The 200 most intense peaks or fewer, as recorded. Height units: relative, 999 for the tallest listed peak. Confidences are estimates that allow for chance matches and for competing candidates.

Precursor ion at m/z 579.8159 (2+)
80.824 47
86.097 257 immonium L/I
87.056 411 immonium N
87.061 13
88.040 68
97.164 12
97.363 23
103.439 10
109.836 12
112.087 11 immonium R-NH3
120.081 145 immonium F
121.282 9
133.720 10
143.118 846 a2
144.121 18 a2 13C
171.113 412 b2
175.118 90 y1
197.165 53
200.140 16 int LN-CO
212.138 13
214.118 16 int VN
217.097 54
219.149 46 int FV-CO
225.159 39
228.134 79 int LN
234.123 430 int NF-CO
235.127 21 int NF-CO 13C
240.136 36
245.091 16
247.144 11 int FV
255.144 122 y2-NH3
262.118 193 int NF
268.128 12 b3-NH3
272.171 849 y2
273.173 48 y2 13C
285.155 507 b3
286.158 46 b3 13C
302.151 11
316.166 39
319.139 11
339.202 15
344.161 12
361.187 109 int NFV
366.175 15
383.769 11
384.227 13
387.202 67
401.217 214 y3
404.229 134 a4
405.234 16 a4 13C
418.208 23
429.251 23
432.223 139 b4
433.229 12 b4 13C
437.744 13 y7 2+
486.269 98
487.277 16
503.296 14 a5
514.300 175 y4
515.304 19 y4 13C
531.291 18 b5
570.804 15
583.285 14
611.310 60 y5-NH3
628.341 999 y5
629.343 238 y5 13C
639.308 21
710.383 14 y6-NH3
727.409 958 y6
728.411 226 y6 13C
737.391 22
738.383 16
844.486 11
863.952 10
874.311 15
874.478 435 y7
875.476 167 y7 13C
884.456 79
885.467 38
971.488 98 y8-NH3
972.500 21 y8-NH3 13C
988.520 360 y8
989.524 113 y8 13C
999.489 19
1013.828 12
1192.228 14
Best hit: GLNFVNIEPR - 0.99
Molecular formula: C52H83N15O15
Share of listed intensity explained: 90%
Backbone bonds with an ion: 8 of 9
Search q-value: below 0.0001
Protein's organism: Paracoccus denitrificans
Observed mass: 1157.617 Da

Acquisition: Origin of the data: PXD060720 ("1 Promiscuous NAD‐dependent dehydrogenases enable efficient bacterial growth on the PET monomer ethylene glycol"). organism=Paracoccus denitrificans SD1. The study asks which enzymes let Paracoccus denitrificans grow on the PET monomer ethylene glycol. Label-free whole-cell proteomics compared cells grown on ethylene glycol with cells grown on glyoxylate, and also profiled laboratory-evolved strains grown on ethylene glycol. Experimental condition: material: cells. For digestion, trypsin was used. Run on Orbitrap Exploris 480, fragmented with HCD.